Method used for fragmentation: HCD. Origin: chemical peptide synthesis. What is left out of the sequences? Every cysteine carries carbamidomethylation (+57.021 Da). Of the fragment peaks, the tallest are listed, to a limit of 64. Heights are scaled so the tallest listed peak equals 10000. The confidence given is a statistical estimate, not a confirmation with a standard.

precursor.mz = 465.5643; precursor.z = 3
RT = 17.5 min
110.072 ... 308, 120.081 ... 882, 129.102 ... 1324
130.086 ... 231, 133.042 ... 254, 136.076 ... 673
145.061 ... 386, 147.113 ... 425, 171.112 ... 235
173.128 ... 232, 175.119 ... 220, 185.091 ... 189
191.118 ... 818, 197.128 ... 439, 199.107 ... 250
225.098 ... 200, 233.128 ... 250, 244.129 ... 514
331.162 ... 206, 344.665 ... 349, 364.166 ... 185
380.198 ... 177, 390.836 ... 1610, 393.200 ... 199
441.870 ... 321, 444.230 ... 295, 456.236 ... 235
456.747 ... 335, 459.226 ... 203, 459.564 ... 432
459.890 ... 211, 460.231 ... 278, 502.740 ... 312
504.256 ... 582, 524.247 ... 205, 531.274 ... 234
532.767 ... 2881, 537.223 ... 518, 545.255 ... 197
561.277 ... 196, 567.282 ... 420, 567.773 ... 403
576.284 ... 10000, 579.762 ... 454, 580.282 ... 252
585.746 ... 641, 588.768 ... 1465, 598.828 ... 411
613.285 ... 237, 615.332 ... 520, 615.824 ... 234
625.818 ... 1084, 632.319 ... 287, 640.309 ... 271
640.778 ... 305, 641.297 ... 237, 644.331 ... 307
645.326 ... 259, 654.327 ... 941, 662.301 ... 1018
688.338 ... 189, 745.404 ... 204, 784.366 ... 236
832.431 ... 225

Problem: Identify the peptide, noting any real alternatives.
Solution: SGVSGGSRSLNMSR
Chance of being right: 0.99

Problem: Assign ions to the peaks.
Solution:
y11++	576.28
y10++	532.77
y12++	625.82
y13++	654.33
y9++	504.26
b3	244.13
prec-H2O+++	459.56
y11-NH3++	567.77
b2	145.06
y13-H2O++	645.33
y1	175.12
prec-NH3+++	459.89
b4	331.16
b8	688.34

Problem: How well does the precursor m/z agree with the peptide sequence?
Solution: The theoretical value, m/z 465.5650, yields a relative error of -1.5 ppm.